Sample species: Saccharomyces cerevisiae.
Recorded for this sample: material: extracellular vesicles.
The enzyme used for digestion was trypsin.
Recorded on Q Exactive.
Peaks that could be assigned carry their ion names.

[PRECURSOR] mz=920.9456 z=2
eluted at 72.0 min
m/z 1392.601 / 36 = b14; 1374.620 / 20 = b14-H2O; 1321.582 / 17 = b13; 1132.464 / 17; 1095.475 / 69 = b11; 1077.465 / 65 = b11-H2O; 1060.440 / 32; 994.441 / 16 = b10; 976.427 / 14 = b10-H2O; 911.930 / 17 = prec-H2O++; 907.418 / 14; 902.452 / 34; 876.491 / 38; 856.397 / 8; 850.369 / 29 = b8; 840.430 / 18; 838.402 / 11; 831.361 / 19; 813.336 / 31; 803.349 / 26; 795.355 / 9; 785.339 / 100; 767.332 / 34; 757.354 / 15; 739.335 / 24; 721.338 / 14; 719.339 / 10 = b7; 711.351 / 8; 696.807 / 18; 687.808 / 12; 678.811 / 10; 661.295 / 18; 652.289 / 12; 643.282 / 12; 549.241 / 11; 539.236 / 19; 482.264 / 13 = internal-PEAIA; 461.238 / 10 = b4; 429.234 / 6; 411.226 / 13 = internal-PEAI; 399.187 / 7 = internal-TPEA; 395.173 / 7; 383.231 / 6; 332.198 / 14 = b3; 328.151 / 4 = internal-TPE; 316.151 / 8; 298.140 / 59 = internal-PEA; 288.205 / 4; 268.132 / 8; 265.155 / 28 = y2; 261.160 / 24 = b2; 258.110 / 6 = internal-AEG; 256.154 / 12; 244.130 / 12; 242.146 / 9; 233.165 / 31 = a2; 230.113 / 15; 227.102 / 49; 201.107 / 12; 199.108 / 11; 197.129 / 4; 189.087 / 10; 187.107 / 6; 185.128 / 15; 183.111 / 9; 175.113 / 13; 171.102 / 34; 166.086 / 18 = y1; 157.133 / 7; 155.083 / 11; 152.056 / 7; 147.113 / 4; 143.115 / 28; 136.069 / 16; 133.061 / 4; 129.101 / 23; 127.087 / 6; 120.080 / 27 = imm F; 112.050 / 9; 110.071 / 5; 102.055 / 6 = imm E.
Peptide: FIAEGSNMGSTPEAIAVF
P(correct): 0.99
Mods: none
Calculated monoisotopic mass: 1839.8713 Da
Explained intensity: 37%
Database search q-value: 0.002
Source protein: NADP-specific glutamate dehydrogenase 1 (GDH1, P07262)
Taxon: Saccharomyces cerevisiae
Residues the ladder does not order: F1-I2, G5-N7, G9-S10, P12-E13, I15-A16